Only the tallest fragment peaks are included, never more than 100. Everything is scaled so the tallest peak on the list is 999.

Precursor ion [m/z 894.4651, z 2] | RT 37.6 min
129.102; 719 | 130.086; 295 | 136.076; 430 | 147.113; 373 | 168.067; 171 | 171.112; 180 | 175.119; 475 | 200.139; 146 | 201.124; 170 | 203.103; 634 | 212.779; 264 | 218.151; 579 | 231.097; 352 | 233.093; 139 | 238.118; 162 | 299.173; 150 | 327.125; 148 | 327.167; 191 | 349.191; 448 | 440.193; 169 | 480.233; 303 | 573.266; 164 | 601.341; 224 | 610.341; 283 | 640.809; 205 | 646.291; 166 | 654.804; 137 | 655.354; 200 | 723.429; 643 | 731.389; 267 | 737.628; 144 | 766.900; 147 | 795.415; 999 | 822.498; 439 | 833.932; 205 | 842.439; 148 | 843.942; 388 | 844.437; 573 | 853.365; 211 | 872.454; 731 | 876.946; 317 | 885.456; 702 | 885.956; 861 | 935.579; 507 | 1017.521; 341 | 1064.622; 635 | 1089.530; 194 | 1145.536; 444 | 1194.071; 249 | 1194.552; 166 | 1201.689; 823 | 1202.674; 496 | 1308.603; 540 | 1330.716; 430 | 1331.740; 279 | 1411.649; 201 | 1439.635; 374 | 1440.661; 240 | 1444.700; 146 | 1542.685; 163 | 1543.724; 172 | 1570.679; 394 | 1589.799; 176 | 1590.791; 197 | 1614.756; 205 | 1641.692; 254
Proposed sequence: TPGAMEHELVLH(cam)QLR (70%)
Neutral mass: 1786.916 Da
Ions assigned:
171.112,a2
175.119,y1
238.118,b3-H2O
299.173,a4
327.167,b4
440.193,b5-H2O
601.341,y9++
610.341,y4
723.429,y5
731.389,y11++
766.900,y12++
795.415,y13++
822.498,y6
843.942,y14++
844.437,y14++ iso1
853.365,b8
885.456,precursor-H2O++
885.956,precursor-NH3++
935.579,y7
1064.622,y8
1201.689,y9
1330.716,y10
1589.799,y13
1590.791,y13 iso1

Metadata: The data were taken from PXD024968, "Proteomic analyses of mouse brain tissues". Species of origin: Mus musculus. The study examines brain proteome changes in a creatine transporter (Slc6a8) knockout mouse model of creatine transporter deficiency and the effect of intranasal dodecyl creatine ester treatment. Label-free proteomics was done on cortex, hippocampus, cerebellum, brain stem and muscle from wild-type, vehicle-treated knockout and treated knockout mice (8 per group). This run set holds vehicle-treated knockout and wild-type mice. Cleaved with trypsin. Setup: Q Exactive HF, HCD.